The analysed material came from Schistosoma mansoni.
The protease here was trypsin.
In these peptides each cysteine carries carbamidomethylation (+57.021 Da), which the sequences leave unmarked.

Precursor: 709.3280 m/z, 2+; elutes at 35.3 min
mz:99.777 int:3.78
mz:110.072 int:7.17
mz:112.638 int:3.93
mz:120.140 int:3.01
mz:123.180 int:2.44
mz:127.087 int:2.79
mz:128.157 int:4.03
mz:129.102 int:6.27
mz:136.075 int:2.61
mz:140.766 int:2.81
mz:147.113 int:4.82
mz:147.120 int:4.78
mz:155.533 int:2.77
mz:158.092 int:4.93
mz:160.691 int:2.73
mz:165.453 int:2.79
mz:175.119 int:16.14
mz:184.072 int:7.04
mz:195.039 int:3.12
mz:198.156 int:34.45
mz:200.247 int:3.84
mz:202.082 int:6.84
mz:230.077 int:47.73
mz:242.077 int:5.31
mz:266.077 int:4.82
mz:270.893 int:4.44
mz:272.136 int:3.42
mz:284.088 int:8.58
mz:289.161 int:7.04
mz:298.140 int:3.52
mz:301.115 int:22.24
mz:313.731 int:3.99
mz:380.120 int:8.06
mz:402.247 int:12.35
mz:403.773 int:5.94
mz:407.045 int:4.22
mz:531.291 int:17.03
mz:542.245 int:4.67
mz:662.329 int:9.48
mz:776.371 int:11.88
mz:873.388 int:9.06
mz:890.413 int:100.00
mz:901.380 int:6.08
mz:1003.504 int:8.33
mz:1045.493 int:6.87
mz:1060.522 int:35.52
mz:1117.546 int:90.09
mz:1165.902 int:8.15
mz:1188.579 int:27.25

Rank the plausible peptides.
{"NDAGGINNMEINR": "99%"}

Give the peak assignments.
| m/z | ion |
|---|---|
| 175.12 | y1 |
| 289.16 | y2 |
| 402.25 | y3 |
| 531.29 | y4 |
| 662.33 | y5 |
| 776.37 | y6 |
| 890.41 | y7 |
| 1003.50 | y8 |
| 1060.52 | y9 |
| 1117.55 | y10 |
| 1188.58 | y11 |
| 230.08 | b2 |
| 301.12 | b3 |
| 158.09 | y1-NH3 |
| 272.14 | y2-NH3 |
| 873.39 | y7-NH3 |
| 284.09 | b3-NH3 |
| 202.08 | a2 |

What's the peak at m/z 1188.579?
Peak m/z 1188.579 -> y11: the last 11 residues (AGGINNMEINR), charge 1+.

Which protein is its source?
Putative multiple pdz domain protein (A0A3Q0KQL5), residues 439 to 451.